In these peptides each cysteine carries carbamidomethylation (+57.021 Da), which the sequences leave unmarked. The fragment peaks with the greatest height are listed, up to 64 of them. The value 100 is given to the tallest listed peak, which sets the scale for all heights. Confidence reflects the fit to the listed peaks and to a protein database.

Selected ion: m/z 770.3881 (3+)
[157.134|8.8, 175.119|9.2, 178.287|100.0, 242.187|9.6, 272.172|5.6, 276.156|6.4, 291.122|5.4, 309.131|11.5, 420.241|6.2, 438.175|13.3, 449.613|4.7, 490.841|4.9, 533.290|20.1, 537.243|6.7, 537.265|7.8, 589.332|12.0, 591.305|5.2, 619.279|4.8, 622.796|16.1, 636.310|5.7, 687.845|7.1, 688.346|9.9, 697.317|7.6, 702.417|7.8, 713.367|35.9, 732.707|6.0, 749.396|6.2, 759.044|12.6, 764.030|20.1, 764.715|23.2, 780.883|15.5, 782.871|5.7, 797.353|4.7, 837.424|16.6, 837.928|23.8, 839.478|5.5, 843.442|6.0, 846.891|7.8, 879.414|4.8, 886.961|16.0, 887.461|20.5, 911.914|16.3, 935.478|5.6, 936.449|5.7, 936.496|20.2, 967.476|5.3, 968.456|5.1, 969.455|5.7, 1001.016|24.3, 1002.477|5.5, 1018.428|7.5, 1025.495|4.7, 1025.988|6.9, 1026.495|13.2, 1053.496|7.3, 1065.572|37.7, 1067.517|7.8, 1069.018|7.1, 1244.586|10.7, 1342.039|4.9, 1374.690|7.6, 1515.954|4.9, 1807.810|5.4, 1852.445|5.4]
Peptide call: NGHEVVLWGHDPEHIATLER [confident, 99%]
Modifications: none
Molecular formula: C102H153N31O31
Monoisotopic mass: 2308.1349 Da
Precursor mass error: +3.3 ppm
Explained intensity: 54%
From protein: Glycerol-3-phosphate dehydrogenase [NAD(P)+] (gpsA, P0A6S9)
Residues: 27-46
Neutral mass: 2308.142 Da
Residues the ladder does not order: N1-G2, G9-D11, P12-E13, A16-E19
Explained peaks:
- y1, 175.119
- y5, 589.332
- y6, 702.417
- y7, 839.478
- y7(2+), 420.241
- y9, 1065.572
- y9(2+), 533.290
- y12, 1374.690
- y12(2+), 687.845
- y13(2+), 780.883
- y14(2+), 837.424
- y15(2+), 886.961
- y16(2+), 936.496
- y17(2+), 1001.016
- y18(3+), 713.367
- b3, 309.131
- b4, 438.175
- b5, 537.243
- b6, 636.310
- b7, 749.396
- b8, 935.478
- b11, 1244.586
- b11(2+), 622.796
- b3-H2O, 291.122
- b6-NH3, 619.279
- p-NH3(3+), 764.715
- y12(2+) M+1, 688.346
- y14(2+) M+1, 837.928
- y15(2+) M+1, 887.461

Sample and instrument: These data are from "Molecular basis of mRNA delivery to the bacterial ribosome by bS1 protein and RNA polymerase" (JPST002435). The biological source of the sample is Escherichia coli. Sample conditions: fraction: peptide SEC fraction 9. The peptides come from proteins digested with trypsin. Spectra were acquired by HCD fragmentation; the instrument was Orbitrap Fusion Lumos.